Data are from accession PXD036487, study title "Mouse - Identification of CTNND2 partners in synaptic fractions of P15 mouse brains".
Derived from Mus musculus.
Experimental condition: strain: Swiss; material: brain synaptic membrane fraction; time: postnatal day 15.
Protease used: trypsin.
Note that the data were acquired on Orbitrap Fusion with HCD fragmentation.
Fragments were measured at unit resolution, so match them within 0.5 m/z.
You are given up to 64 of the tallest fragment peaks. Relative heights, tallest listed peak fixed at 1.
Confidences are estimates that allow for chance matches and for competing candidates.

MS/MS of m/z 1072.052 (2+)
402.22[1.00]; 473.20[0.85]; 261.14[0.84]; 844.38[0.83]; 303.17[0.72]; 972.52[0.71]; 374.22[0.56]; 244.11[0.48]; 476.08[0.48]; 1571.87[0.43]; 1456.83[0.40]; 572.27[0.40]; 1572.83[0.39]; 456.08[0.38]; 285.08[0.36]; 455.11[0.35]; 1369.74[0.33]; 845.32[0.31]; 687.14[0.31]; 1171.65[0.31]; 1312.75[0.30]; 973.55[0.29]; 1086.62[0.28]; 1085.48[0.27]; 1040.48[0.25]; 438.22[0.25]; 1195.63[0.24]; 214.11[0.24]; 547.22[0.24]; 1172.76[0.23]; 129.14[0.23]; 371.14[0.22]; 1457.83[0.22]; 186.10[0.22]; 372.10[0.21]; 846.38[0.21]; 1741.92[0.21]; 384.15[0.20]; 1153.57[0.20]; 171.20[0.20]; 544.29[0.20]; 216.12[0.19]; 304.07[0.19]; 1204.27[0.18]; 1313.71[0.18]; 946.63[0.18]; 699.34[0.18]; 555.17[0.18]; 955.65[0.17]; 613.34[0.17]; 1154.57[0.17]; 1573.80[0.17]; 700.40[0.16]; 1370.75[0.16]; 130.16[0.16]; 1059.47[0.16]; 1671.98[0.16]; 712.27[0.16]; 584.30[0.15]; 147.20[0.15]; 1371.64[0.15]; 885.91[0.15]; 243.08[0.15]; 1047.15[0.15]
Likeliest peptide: STNVAVDSGGGLLKPTVASQNQ (confident)
Monoisotopic mass: 2142.0917 Da
Bonds covered: 14 of 21
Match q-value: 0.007
Protein match: Isoform 2 of Phosphatidylinositol-binding clathrin assembly protein (Picalm, Q7M6Y3-2)
Neutral mass: 2142.089 Da
Order taken from the database: S1-N3, G10-L12, P15-V17, S19-Q20
Labelled peaks: {"402.22": "b4", "473.20": "b5", "261.14": "y2", "844.38": "y8", "303.17": "b3", "972.52": "y9", "374.22": "a4", "244.11": "y2-NH3", "476.08": "y4", "1571.87": "y16", "1456.83": "y15", "572.27": "b6", "1572.83": "y16 M+1", "285.08": "b3-H2O", "1369.74": "y14", "845.32": "y8 M+1", "1171.65": "b13", "1312.75": "y13", "973.55": "y9 M+1", "1085.48": "y10", "1040.48": "b12-H2O", "547.22": "y5", "1172.76": "b13 M+1", "129.14": "y1-H2O", "371.14": "y3-H2O", "1457.83": "y15 M+1", "1741.92": "y18", "384.15": "b4-H2O", "1153.57": "b13-H2O", "171.20": "b2-H2O", "544.29": "a6", "1313.71": "y13 M+1", "555.17": "b6-NH3", "1370.75": "y14 M+1", "147.20": "y1", "243.08": "y2-H2O"}